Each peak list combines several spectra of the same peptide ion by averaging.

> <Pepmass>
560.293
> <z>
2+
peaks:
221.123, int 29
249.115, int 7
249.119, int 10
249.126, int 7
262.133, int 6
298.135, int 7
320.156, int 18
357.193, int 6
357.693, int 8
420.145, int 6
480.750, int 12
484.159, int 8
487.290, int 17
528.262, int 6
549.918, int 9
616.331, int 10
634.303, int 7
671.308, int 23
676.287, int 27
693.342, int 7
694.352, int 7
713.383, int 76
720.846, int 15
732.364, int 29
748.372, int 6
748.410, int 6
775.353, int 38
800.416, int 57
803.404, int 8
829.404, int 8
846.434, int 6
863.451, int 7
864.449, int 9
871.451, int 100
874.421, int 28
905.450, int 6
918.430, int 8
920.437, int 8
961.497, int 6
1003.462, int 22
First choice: TFASPEAIQR
Estimated probability: 99%
Runners-up: nothing close
PTMs: none
Chemical formula: C49H78N14O16
Monoisotopic mass: 1118.5720 Da
Share of listed intensity explained: 49%
Backbone bonds with an ion: 5 of 9
Order not shown by the fragments: T1-F2, A7-R10
Annotated peaks: a2 = 221.123 | b2 = 249.119 | int PEA = 298.135 | b3 = 320.156 | y6(2+) = 357.193 | y4 = 487.290 | y5 = 616.331 | y6 = 713.383 | y7 = 800.416 | y8 = 871.451

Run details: The material is from Zea mays. Ion dissociation was performed by CID.